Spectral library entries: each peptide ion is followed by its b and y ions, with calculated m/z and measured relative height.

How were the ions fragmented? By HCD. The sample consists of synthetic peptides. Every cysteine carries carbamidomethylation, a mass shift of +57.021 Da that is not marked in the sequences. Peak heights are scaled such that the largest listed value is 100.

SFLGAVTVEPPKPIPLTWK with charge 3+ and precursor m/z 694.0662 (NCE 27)
(147.1128 : 3) = y1,
(235.1077 : 59) = b2,
(333.1921 : 6) = y2,
(348.1918 : 11) = b3,
(405.2133 : 5) = b4,
(434.2398 : 2) = y3,
(476.2504 : 5) = b5,
(575.3188 : 3) = b6,
(588.8606 : 26) = y10^2,
(644.3766 : 10) = y5,
(653.3819 : 5) = y11^2,
(702.9161 : 9) = y12^2,
(753.4399 : 41) = y13^2,
(802.9742 : 30) = y14^2,
(838.4927 : 18) = y15^2,
(854.5134 : 5) = y7,
(867.0034 : 100) = y16^2,
(874.5033 : 7) = b17^2,
(923.5455 : 71) = y17^2,
(1079.6611 : 2) = y9,
(1176.7140 : 18) = y10,
(1305.7566 : 4) = y11

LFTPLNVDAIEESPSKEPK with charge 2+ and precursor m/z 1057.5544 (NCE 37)
(147.1128 : 25) = y1,
(244.1656 : 100) = y2,
(261.1598 : 78) = b2,
(362.2074 : 31) = b3,
(685.3879 : 95) = y6,
(772.4199 : 55) = y7,
(901.4625 : 19) = y8,
(1030.5051 : 45) = y9,
(1143.5892 : 35) = y10,
(1214.6263 : 50) = y11,
(1329.6532 : 77) = y12,
(1428.7217 : 34) = y13,
(1542.7646 : 30) = y14,
(1752.9014 : 19) = y16

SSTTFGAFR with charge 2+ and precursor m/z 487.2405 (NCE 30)
(175.0713 : 20) = b2,
(175.1190 : 8) = y1,
(276.1190 : 2) = b3,
(299.1608 : 9) = y5^2,
(322.1874 : 7) = y2,
(349.6847 : 6) = y6^2,
(377.1667 : 2) = b4,
(393.2245 : 9) = y3,
(400.2085 : 5) = y7^2,
(450.2459 : 85) = y4,
(524.2351 : 1) = b5,
(597.3143 : 100) = y5,
(698.3621 : 73) = y6,
(799.4097 : 34) = y7,
(886.4418 : 3) = y8

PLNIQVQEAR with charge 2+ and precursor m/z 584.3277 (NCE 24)
(175.1190 : 8) = y1,
(211.1441 : 46) = b2,
(246.1561 : 9) = y2,
(325.1870 : 50) = b3,
(375.1987 : 9) = y3,
(438.2711 : 26) = b4,
(479.2592 : 6) = y8^2,
(503.2572 : 27) = y4,
(535.8013 : 6) = y9^2,
(566.3297 : 18) = b5,
(602.3256 : 38) = y5,
(665.3981 : 12) = b6,
(730.3842 : 72) = y6,
(793.4567 : 2) = b7,
(843.4683 : 34) = y7,
(922.4993 : 4) = b8,
(957.5112 : 100) = y8,
(1070.5953 : 14) = y9

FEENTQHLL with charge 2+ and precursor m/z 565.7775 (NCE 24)
(132.1019 : 3) = y1,
(245.1860 : 6) = y2,
(277.1183 : 73) = b2,
(382.2449 : 13) = y3,
(406.1609 : 12) = b3,
(427.7220 : 2) = y7^2,
(443.6881 : 11) = b7^2,
(492.2433 : 3) = y8^2,
(500.2302 : 20) = b8^2,
(510.3035 : 8) = y4,
(520.2038 : 6) = b4,
(611.3511 : 16) = y5,
(621.2515 : 3) = b5,
(725.3940 : 28) = y6,
(749.3101 : 2) = b6,
(854.4366 : 100) = y7,
(886.3690 : 9) = b7,
(983.4792 : 21) = y8,
(999.4531 : 3) = b8

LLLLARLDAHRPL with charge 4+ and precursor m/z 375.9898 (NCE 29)
(132.1019 : 1) = y1,
(227.1754 : 8) = b2,
(229.1547 : 7) = y2,
(261.6610 : 5) = y4^2,
(297.1795 : 9) = y5^2,
(350.2052 : 1) = y9^3,
(385.2558 : 4) = y3,
(387.8999 : 4) = y10^3,
(411.2350 : 2) = y7^2,
(425.5946 : 8) = y11^3,
(463.2892 : 1) = y12^3,
(489.2856 : 2) = y8^2,
(522.3147 : 3) = y4,
(524.8041 : 55) = y9^2,
(581.3462 : 100) = y10^2,
(593.3518 : 7) = y5,
(637.8882 : 28) = y11^2,
(708.3787 : 1) = y6,
(821.4628 : 1) = y7

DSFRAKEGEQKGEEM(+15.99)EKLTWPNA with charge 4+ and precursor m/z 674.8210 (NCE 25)
(204.0979 : 7) = y2,
(301.1506 : 66) = y3,
(417.7089 : 2) = b7^2,
(487.2299 : 5) = y4,
(580.2615 : 3) = b15^3,
(638.8177 : 4) = b11^2,
(667.3284 : 5) = b12^2,
(703.6688 : 7) = b18^3,
(731.8497 : 3) = b13^2,
(737.3513 : 13) = b19^3,
(796.3710 : 4) = b14^2,
(799.3777 : 100) = b20^3,
(831.7287 : 17) = b21^3,
(832.0726 : 18) = y21^3,
(869.7430 : 7) = b22^3,
(934.4100 : 5) = b16^2,
(1198.5630 : 3) = b20^2

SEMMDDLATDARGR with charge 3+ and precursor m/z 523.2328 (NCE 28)
(175.1190 : 1) = y1,
(217.0819 : 31) = b2,
(230.1430 : 4) = y4^2,
(232.1404 : 1) = y2,
(287.6564 : 1) = y5^2,
(338.1803 : 1) = y6^2,
(348.1224 : 5) = b3,
(373.6988 : 2) = y7^2,
(430.2408 : 12) = y8^2,
(459.2786 : 4) = y4,
(487.7543 : 14) = y9^2,
(545.2678 : 35) = y10^2,
(610.7880 : 56) = y11^2,
(676.3083 : 100) = y12^2,
(740.8296 : 2) = y13^2

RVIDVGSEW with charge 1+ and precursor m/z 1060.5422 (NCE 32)
(205.0972 : 2) = y1,
(256.1768 : 2) = b2,
(369.2609 : 9) = b3,
(484.2878 : 100) = b4,
(583.3562 : 8) = b5,
(640.3777 : 2) = b6,
(727.4097 : 3) = b7,
(856.4523 : 21) = b8

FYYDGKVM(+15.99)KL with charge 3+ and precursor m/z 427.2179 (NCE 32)
(132.1019 : 43) = y1,
(260.1969 : 55) = y2,
(311.1390 : 26) = b2,
(317.7014 : 3) = y5^2,
(346.2122 : 42) = y6^2,
(403.7257 : 38) = y7^2,
(407.2323 : 51) = y3,
(485.2573 : 53) = y8^2,
(506.3007 : 42) = y4,
(566.7890 : 12) = y9^2,
(634.3956 : 11) = y5,
(691.4171 : 69) = y6,
(806.4440 : 100) = y7,
(969.5074 : 18) = y8

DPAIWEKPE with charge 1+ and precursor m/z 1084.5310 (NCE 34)
(213.0870 : 14) = b2,
(245.1132 : 19) = y2,
(284.1241 : 100) = b3,
(373.2082 : 25) = y3,
(397.2082 : 53) = b4,
(502.2508 : 7) = y4,
(583.2875 : 29) = b5,
(688.3301 : 9) = y5,
(712.3301 : 20) = b6,
(969.5040 : 9) = y8